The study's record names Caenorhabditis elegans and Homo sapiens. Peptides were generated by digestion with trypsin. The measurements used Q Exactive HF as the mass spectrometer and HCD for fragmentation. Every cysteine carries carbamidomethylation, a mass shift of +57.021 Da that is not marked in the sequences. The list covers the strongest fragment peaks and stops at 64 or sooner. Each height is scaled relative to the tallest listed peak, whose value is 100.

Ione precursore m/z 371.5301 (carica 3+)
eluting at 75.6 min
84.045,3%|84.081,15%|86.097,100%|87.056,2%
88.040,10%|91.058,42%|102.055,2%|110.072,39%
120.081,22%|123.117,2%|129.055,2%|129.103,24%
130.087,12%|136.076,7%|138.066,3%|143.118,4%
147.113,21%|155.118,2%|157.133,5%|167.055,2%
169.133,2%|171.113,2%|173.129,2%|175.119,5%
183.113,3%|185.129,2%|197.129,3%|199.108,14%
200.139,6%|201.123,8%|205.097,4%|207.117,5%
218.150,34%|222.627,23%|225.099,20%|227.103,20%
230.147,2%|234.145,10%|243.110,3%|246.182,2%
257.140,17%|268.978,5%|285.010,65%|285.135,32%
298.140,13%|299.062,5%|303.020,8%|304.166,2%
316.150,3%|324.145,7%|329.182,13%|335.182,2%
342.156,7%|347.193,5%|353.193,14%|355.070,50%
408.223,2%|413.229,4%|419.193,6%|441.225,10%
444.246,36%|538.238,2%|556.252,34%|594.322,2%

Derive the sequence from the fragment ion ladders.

Given a precursor m/z of 371.5301 and a charge of 3+, the neutral mass equals 1111.568 Da.

y ladder as read from the C-terminus, with water plus a proton (19.018) as the base:
y1 147.113: +128.095 = K
y2 218.150: +71.037 = A
y3 347.193: +129.043 = E
y4 444.246: +97.053 = P
What is left from the last y ion to MH+: 668.33 = a gap, left open

Reading from the N-terminal end, the b series starts at a proton (1.007):
b2 285.135: +284.128 = a gap, perhaps F + H
b3 342.156: +57.021 = G
b4 441.225: +99.069 = V
b5 556.252: +115.027 = D

Across the two ladders, b 556.252 to the complement of y 444.246: 113.09 = L/I

From these steps alone: <284.128>GVDLPEAK. Each L may be isoleucine.

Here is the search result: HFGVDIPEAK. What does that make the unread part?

- HF: calculated 284.127, observed 284.128
The peptide's calculated mass is 1111.566 Da.

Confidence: very high
Peak labels: 147.113 -> y1 | 218.150 -> y2 | 347.193 -> y3 | 444.246 -> y4 | 222.627 -> y4 2+ | 285.135 -> b2 | 342.156 -> b3 | 441.225 -> b4 | 556.252 -> b5 | 129.103 -> y1-H2O | 130.087 -> y1-NH3 | 200.139 -> y2-H2O | 201.123 -> y2-NH3 | 329.182 -> y3-H2O | 324.145 -> b3-H2O | 538.238 -> b5-H2O | 257.140 -> a2 | 413.229 -> a4 | 199.108 -> internal PE-CO | 205.097 -> internal FG | 227.103 -> internal PE | 298.140 -> internal PEA | 304.166 -> internal FGV | 419.193 -> internal FGVD | 84.045 -> imm(E-H2O) | 84.081 -> imm(K-NH3) | 86.097 -> imm(L/I) | 88.040 -> imm(D) | 102.055 -> imm(E) | 110.072 -> imm(H) | 120.081 -> imm(F)